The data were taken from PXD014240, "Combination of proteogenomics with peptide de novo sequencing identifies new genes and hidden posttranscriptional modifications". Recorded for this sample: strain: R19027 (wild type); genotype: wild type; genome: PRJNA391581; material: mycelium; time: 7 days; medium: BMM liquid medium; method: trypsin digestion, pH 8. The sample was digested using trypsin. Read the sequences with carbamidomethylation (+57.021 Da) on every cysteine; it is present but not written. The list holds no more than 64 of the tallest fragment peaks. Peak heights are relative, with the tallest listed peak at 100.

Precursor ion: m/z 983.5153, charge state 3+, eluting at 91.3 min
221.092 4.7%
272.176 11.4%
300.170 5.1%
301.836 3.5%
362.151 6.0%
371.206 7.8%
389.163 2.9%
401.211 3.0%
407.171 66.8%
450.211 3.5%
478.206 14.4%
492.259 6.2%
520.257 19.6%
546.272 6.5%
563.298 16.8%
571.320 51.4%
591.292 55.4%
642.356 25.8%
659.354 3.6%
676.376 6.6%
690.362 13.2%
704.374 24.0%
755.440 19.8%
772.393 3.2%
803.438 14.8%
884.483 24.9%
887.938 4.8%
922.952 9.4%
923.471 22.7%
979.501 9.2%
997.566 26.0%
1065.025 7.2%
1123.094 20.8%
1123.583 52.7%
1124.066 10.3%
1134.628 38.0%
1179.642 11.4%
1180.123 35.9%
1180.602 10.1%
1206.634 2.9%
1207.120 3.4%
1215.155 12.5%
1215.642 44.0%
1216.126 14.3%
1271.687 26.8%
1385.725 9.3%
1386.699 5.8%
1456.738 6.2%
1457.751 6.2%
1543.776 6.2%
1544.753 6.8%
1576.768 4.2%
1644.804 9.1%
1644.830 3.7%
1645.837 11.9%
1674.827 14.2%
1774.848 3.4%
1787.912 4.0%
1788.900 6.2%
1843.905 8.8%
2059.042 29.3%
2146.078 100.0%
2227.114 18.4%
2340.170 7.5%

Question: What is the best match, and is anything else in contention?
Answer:
1. GYWIAIVSTIAETSANHHLELAPGIER (99%)

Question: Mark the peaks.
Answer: y20+ (2146.078) | b3+ (407.171) | b5+ (591.292) | y5+ (571.320) | y10+ (1134.628) | y19+ (2059.042) | y11+ (1271.687) | y9+ (997.566) | y6+ (642.356) | y8+ (884.483) | b6+ (704.374) | y21++ (1123.094) | y7+ (755.440) | b4+ (520.257) | y21-H2O+ (2227.114) | a5+ (563.298) | b7+ (803.438) | y23++ (1215.155) | int(WI-CO) (272.176) | y22++ (1179.642) | b22-H2O++ (1180.602) | y17++ (922.952) | y12+ (1385.725) | y18++ (979.501) | int(WIA) (371.206) | y20-NH3++ (1065.025) | y13+ 13C (1457.751) | y13+ (1456.738) | a4+ (492.259) | y14+ (1543.776) | int(WI) (300.170) | b2+ (221.092) | y15+ (1644.830) | y14++ (772.393) | y23-NH3++ (1206.634) | b3-H2O+ (389.163)

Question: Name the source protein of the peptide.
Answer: Rab GDP dissociation inhibitor (SMACR_01701, A0A8S9A132), residues 367 to 393.

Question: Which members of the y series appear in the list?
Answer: y5, y6, y7, y8, y9, y10, y11, y12, y13, y14, y15, y17, y18, y19, y20, y21, y22 and y23.